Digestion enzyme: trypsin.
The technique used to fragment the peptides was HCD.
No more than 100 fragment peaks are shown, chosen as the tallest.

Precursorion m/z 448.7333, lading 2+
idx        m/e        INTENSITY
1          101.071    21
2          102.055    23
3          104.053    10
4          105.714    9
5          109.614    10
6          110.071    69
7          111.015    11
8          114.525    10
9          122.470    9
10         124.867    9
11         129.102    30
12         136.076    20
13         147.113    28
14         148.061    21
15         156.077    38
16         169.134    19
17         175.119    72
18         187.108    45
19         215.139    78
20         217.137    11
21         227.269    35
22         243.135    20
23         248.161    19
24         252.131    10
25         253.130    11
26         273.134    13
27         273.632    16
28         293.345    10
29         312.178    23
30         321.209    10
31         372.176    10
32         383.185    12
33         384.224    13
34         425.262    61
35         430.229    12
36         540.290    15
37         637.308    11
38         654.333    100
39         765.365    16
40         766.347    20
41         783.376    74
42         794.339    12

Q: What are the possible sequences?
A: LENDLHR
Match confidence: very strong, 99%

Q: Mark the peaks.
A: 654.333 is y5, 215.139 is a2, 783.376 is y6, 175.119 is y1, 110.071 is Imm-H, 425.262 is y3, 312.178 is y2, 102.055 is Imm-E, 766.347 is y6-NH3, 243.135 is b2, 765.365 is y6-H2O, 540.290 is y4, 383.185 is y6-H2O(2+), 637.308 is y5-NH3

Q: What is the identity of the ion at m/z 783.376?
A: mz=783.376; ion=y6; description=the last 6 residues (ENDLHR), charge 1+

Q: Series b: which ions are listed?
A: b2.